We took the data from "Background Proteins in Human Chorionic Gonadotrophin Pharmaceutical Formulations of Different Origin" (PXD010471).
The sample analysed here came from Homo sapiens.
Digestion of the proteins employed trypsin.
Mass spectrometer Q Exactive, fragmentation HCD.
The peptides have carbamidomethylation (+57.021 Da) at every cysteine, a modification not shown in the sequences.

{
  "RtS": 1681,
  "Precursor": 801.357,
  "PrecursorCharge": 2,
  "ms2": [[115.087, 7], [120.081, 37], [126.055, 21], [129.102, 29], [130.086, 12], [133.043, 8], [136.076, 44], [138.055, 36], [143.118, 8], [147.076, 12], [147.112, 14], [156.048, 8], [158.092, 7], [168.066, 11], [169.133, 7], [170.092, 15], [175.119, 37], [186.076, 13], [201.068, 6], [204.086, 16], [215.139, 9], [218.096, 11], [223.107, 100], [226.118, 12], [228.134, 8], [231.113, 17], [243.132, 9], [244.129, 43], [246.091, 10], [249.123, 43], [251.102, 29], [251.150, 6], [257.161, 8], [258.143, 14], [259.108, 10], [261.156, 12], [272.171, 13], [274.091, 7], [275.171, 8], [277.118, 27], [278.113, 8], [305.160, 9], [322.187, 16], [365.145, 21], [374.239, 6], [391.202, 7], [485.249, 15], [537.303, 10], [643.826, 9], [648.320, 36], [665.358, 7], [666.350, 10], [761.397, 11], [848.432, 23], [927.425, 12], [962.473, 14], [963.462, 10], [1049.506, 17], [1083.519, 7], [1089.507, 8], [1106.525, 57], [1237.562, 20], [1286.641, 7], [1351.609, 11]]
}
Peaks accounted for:
175.119 → y1 +R
322.187 → y2 +F
485.249 → y3 +Y
648.320 → y4 +Y
761.397 → y5 +I
848.432 → y6 +S
962.473 → y7 +N
1049.506 → y8 +S
1106.525 → y9 +G
1237.562 → y10 +M
1351.609 → y11 +N
251.102 → b2 +SY
365.145 → b3 +N
158.092 → y1-NH3
305.160 → y2-NH3
1089.507 → y9-NH3
223.107 → a2
218.096 → internal NM-CO
246.091 → internal NM
278.113 → internal YN
120.081 → imm. F
136.076 → imm. Y
Peptide: SYNMGSNSIYYFR
Chance of being right: 99%
Formula: C72H100N18O22S
Monoisotopic mass: 1600.6980 Da
Share of listed intensity explained: 49%
Cleavages seen: 11 of 12
From protein: Cystatin-M (CST6, Q15828)
Neutral mass: 1600.699 Da
Termini: one end was not made by the enzyme
Residues whose order the peaks leave open: S1-Y2